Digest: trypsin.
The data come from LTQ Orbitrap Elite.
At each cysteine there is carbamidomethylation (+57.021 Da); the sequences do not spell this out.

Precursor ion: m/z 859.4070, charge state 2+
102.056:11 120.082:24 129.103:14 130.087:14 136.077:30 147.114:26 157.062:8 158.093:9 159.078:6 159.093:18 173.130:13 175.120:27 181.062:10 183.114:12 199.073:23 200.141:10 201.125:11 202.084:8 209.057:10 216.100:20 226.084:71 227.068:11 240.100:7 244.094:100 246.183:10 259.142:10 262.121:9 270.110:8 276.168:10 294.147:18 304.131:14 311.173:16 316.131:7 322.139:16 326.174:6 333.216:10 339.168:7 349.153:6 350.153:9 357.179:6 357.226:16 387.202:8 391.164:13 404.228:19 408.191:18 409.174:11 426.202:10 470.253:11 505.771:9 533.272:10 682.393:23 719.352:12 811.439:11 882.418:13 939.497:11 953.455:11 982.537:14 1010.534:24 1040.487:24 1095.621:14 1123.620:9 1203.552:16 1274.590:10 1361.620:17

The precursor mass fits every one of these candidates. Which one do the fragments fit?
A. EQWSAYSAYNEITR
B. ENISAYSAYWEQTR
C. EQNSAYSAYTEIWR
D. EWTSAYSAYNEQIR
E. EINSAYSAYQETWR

B, peptide ENISAYSAYWEQTR. b and y ions matched to peaks: 4 for A, 13 for B, 1 for C, 2 for D and 9 for E.

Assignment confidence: 99%
What each peak is:
| m/z | ion |
|---|---|
| 175.120 | y1+ |
| 276.168 | y2+ |
| 404.228 | y3+ |
| 533.272 | y4+ |
| 719.352 | y5+ |
| 882.418 | y6+ |
| 953.455 | y7+ |
| 1040.487 | y8+ |
| 1203.552 | y9+ |
| 1274.590 | y10+ |
| 1361.620 | y11+ |
| 244.094 | b2+ |
| 357.179 | b3+ |
| 158.093 | y1-NH3+ |
| 259.142 | y2-NH3+ |
| 387.202 | y3-NH3+ |
| 226.084 | b2-H2O+ |
| 227.068 | b2-NH3+ |
| 339.168 | b3-H2O+ |
| 426.202 | b4-H2O+ |
| 102.056 | a1+ |
| 216.100 | a2+ |
| 159.078 | internal SA |
| 304.131 | internal SAY-H2O |
| 316.131 | internal WE |
| 322.139 | internal SAY |
| 350.153 | internal YW |
| 409.174 | internal SAYS |
| 136.077 | immonium Y |
| 159.093 | immonium W |
Likely interfering peptide: SLRPLDEQAIFNSVK (2+, m/z 858.98): y1+ 147.114, b2+ 201.125, y2+ 246.183, y3+ 333.216, b3+ 357.226, b6+ 682.393, b7+ 811.439, b8+ 939.497, b9+ 1010.534, b10+ 1123.620